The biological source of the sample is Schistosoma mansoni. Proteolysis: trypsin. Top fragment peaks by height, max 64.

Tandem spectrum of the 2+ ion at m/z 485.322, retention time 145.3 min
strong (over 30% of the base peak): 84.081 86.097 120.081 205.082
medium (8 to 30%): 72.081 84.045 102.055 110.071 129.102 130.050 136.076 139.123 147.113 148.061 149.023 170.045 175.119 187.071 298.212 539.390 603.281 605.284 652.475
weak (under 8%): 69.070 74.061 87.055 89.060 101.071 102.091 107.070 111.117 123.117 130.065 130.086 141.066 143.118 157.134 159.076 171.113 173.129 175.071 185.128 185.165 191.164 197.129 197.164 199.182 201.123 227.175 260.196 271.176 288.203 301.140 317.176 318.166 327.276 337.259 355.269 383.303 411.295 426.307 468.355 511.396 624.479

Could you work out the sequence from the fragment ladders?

The precursor m/z of 485.322 at charge 2+ translates to a neutral mass of 968.629 Da.

y ions: C-terminus first, starting mass water plus a proton (19.018):
y1 148.061: +129.043 = E
y2 205.082: +57.021 = G
y3 318.166: +113.084 = L/I
Last y ion to MH+: 651.47 = an unread stretch

The b series is read from the N-terminus and starts from a proton (1.007):
b 355.269: +354.262 = an unread stretch
b 468.355: +113.086 = L/I
b 539.390: +71.035 = A
b 652.475: +113.085 = L/I
End of the b ladder to MH+ - H2O: 299.15 = tentatively L/I + W, order unknown

That gives (354.262 Da)LALLGE; these steps do not settle the rest. L = Leu or Ile.

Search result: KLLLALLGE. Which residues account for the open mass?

354.262 = KLL (calculated 354.263)
Whole peptide: calculated 968.627 Da, measured 968.629.

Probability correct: 0.99
Peak assignments: {"148.061": "y1", "205.082": "y2", "318.166": "y3", "355.269": "b3", "468.355": "b4", "539.390": "b5", "652.475": "b6", "130.050": "y1-H2O", "187.071": "y2-H2O", "337.259": "b3-H2O", "327.276": "a3", "511.396": "a5", "624.479": "a6", "298.212": "internal LLA", "411.295": "internal LLLA", "84.045": "imm(E-H2O)", "84.081": "imm(K-NH3)", "86.097": "imm(L/I)", "102.055": "imm(E)"}